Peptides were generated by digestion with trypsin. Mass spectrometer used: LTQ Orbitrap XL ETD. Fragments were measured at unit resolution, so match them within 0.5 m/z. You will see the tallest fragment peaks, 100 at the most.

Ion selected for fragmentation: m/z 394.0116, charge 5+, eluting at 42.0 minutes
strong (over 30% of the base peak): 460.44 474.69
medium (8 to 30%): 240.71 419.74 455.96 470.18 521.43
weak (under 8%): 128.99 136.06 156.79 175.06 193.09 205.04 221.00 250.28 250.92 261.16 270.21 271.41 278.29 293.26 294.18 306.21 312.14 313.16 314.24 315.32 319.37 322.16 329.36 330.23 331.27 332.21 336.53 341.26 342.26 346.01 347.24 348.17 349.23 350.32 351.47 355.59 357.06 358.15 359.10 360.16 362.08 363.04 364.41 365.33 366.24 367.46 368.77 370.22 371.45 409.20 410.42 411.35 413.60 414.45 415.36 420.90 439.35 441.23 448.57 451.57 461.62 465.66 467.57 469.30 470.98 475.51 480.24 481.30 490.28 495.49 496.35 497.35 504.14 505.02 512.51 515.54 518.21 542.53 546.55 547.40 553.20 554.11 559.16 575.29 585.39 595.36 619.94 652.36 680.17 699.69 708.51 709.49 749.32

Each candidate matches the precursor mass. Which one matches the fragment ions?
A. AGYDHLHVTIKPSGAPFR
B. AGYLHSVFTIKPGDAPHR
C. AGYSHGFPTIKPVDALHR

B; AGYLHSVFTIKPGDAPHR. Series b and y, matched ions: 15 for A, 27 for B and 15 for C.

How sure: confident, 99%
Ion assignments:
* 521.43 = y14^3+
* 240.71 = y4^2+
* 409.20 = y3
* 312.14 = y2
* 128.99 = b2
* 595.36 = y5